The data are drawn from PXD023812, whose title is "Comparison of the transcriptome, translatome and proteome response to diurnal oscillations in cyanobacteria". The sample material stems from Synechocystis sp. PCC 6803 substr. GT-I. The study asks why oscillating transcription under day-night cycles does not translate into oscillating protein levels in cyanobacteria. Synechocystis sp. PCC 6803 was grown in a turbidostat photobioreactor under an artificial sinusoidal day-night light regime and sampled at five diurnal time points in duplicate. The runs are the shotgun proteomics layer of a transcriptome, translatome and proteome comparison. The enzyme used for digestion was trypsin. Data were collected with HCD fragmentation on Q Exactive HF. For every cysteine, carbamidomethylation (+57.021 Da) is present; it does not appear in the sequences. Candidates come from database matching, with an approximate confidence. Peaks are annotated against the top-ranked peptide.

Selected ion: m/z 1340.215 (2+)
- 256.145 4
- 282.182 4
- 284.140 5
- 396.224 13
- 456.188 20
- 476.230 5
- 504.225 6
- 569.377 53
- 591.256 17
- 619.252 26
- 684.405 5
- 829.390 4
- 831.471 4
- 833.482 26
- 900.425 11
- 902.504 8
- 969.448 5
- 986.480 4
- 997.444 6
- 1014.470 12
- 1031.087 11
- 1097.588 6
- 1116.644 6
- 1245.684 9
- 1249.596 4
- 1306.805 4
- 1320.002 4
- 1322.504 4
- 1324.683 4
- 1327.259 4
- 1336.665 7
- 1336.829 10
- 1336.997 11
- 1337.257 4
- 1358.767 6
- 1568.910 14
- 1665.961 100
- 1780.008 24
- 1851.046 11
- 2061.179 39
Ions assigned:
569.377,y(5)
684.405,y(6)
831.471,y(7)
902.504,y(8)
1116.644,y(10)
1245.684,y(11)
1358.767,y(12)
1568.910,y(14)
1665.961,y(15)
833.482,y(15)++
1780.008,y(16)
1851.046,y(17)
2061.179,y(19)
1031.087,y(19)++
456.188,b(4)
619.252,b(5)
829.390,b(7)
900.425,b(8)
1014.470,b(9)
997.444,b(9)-NH3
591.256,a(5)
986.480,a(9)
256.145,internal-PW-CO
282.182,internal-PLA
284.140,internal-PW
396.224,internal-PLAN
504.225,internal-PWGY
Proposed sequence: DPWGYPLANPPLLETLAFDPILAR
Reliability: 99%
Formula: C128H191N29O34 | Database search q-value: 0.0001 | Protein: Glycogen operon protein GlgX (glgX, P73608) | Location: 359-382 | Protein's organism: Synechocystis sp. | Precursor neutral mass: 2678.415 Da | Order not shown by the fragments: D1-G4, P6-L7, P11-L12, T15-L16, P20-R24